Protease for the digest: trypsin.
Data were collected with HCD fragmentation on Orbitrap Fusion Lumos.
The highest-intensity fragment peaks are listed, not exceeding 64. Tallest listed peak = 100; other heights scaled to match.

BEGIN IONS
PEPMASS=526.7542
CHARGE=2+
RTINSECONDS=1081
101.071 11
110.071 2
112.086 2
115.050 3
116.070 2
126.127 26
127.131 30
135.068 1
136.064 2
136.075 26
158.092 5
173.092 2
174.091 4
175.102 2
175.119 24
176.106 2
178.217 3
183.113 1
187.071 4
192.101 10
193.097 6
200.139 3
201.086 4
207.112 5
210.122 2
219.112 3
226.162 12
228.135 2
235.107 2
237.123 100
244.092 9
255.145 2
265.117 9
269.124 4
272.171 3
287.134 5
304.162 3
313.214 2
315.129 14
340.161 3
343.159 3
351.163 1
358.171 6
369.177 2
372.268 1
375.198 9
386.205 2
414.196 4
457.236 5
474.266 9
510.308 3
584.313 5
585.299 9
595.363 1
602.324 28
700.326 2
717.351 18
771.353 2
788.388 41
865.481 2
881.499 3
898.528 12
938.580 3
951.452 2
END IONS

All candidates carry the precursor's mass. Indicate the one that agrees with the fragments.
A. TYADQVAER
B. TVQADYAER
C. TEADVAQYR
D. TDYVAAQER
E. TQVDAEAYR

Result: A, TYADQVAER. Matched fragment ions of the b and y series: 9 for A, 4 for B, 2 for C, 3 for D and 2 for E.

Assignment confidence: almost certain
Assignments: imm(Q) at 101.071; imm(R-17) at 112.086; imm(Y) at 136.075; y1-17 at 158.092; internal AE-28 at 173.092; y1 at 175.119; internal AD at 187.071; internal QV-28 at 200.139; internal AE at 201.086; internal YA-28 at 207.112; internal QV at 228.135; internal YA at 235.107; a2 at 237.123; internal DQ at 244.092; b2 at 265.117; y2-17 at 287.134; y2 at 304.162; internal ADQ at 315.129; internal DQV at 343.159; y3-17 at 358.171; y3 at 375.198; internal ADQV at 414.196; y4-17 at 457.236; y4 at 474.266; y5-18 at 584.313; y5-17 at 585.299; y5 at 602.324; y6-17 at 700.326; y6 at 717.351; y7 at 788.388; y8 at 951.452